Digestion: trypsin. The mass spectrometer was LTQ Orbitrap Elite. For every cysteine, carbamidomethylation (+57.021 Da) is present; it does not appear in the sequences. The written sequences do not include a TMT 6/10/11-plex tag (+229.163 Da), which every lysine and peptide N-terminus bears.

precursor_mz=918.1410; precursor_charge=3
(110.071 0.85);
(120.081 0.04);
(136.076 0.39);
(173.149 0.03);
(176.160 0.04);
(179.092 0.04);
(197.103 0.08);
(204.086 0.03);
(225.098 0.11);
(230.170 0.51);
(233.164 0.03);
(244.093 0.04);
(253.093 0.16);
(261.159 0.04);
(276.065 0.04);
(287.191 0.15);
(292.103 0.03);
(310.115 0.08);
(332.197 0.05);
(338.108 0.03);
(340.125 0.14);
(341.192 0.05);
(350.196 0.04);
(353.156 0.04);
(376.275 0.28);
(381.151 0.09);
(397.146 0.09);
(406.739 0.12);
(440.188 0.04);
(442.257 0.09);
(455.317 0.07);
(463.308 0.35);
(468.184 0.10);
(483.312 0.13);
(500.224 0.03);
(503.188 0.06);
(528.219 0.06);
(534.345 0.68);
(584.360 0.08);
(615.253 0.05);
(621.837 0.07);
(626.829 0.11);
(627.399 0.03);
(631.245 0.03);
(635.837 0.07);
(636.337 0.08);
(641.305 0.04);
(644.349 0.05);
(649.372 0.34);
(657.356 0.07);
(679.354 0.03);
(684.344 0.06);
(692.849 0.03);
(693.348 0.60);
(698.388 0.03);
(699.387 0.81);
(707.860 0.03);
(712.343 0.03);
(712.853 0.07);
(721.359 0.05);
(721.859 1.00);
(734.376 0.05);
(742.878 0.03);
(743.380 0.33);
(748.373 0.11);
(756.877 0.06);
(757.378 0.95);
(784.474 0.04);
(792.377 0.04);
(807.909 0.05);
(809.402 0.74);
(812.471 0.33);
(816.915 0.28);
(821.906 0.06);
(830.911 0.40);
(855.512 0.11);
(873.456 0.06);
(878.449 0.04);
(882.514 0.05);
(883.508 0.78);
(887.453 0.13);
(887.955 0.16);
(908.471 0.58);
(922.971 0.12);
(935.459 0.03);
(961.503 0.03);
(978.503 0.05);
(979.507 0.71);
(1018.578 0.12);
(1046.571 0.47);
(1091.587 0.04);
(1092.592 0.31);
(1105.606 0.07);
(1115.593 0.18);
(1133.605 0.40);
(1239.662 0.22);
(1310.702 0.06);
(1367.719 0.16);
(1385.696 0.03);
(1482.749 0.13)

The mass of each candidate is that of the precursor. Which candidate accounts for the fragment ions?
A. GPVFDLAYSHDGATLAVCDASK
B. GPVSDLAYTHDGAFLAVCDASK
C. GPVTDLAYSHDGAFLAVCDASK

C, which is GPVTDLAYSHDGAFLAVCDASK.

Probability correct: 99%
Peak identities: y1 at 376.275, y2 at 463.308, y3 at 534.345, y4 at 649.372, y5 at 809.402, y6 at 908.471, y7 at 979.507, y8 at 1092.592, y9 at 1239.662, y10 at 1310.702, y11 at 1367.719, y12 at 1482.749, y15^2 at 935.459, b1 at 287.191, b3 at 483.312, b4 at 584.360, b5 at 699.387, b6 at 812.471, b7 at 883.508, b8 at 1046.571, b9 at 1133.605, b10^2 at 635.837, b11 at 1385.696, b11^2 at 693.348, b12^2 at 721.859, b13^2 at 757.378, b14^2 at 830.911, b15^2 at 887.453, b16^2 at 922.971, y5-NH3 at 792.377, y7-H2O at 961.503, b9-H2O at 1115.593, b10-H2O^2 at 626.829, b11-H2O^2 at 684.344, b12-H2O^2 at 712.853, b13-H2O^2 at 748.373, b14-H2O^2 at 821.906, b15-H2O^2 at 878.449, a3 at 455.317, a6 at 784.474, a7 at 855.512, a8 at 1018.578, a9 at 1105.606, internal SH-CO at 197.103, internal SH at 225.098, internal FL-CO at 233.164, internal DGA at 244.093, internal HD at 253.093, internal FL at 261.159, internal CD at 276.065, internal HDG at 310.115, internal AFL at 332.197, internal SHD at 340.125, internal HDGA at 381.151, internal SHDG at 397.146, internal YSHD at 503.188, imm. H at 110.071, imm. F at 120.081, imm. Y at 136.076, tag ion at 230.170, b10^2+i at 636.337, b15^2+i at 887.955